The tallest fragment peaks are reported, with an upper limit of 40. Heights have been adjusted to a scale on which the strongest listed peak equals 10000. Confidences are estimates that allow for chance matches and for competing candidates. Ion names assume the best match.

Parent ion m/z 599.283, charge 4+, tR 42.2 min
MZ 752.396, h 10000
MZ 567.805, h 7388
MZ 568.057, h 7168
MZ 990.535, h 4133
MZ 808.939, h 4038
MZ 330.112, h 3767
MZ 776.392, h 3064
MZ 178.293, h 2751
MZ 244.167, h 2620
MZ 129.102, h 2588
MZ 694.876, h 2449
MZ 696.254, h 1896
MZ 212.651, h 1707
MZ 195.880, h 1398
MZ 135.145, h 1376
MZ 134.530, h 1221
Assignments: 244.167 y2; 776.392 y6; 990.535 y8; 694.876 y12++; 752.396 y13++; 808.939 y14++; 129.102 y1-H2O; 330.112 b3-H2O
Peptide matches:
  EAM[+15.9949]EDGEIDGNKVTLDW[+31.9898]AKPK (35%)
  another sequence or form (65%)
Precursor neutral mass: 2393.103 Da

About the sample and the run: Organism of origin: Homo sapiens. Recorded for this sample: strain: RPMI8226; material: myeloma cell line immunoprecipitate; genotype: transfected with HA-EZH2 plasmid; treatment: anti-HA immunoprecipitation (bait HA-EZH2); extract: anti-HA immunoprecipitate, SDS-PAGE gel band, trypsin digest. For digestion, trypsin was used. Peptides were fragmented with HCD and the spectra were recorded on LTQ Orbitrap.